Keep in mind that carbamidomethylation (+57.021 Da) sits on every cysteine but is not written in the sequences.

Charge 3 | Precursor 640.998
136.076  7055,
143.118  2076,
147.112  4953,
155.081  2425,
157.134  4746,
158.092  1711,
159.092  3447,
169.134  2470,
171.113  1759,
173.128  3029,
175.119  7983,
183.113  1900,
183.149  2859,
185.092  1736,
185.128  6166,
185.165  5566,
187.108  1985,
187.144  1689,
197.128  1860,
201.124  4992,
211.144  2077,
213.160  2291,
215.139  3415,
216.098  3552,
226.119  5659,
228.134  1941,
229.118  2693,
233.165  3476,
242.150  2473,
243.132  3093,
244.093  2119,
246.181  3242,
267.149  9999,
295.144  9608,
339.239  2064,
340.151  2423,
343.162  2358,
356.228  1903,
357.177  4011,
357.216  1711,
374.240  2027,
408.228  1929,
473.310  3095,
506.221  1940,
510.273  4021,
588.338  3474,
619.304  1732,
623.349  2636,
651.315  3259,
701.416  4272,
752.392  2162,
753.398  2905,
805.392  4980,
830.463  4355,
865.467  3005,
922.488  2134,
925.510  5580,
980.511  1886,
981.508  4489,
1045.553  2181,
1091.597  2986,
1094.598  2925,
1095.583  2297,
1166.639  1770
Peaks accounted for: y1 = 147.112 | y2 = 246.181 | y3 = 374.240 | y4 = 473.310 | y5 = 588.338 | y6 = 701.416 | y7 = 830.463 | y9 = 1045.553 | b2 = 295.144 | b3 = 408.228 | b5 = 651.315 | y3-H2O = 356.228 | y3-NH3 = 357.216 | a2 = 267.149 | internal DVQ = 343.162 | internal LQD = 357.177
Top candidate: FFLQDPQSQELDVQVK
Confidence in the match: high
Alternatives: none
Modifications: none
Explained intensity: 29%
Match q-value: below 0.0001
Species: Homo sapiens
Residues the ladder does not order: Q4-D5, P6-Q7, S8-Q9

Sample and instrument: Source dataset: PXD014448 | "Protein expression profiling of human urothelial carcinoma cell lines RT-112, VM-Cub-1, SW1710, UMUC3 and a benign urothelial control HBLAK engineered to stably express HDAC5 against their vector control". The analysed material came from Homo sapiens. Sample details: strain: SW1710; material: cultured cells; genotype: empty vector control; health: urothelial carcinoma; medium: DMEM GlutaMAX with 10% fetal calf serum. Proteins were proteolysed with trypsin. Acquisition: HCD on Q Exactive.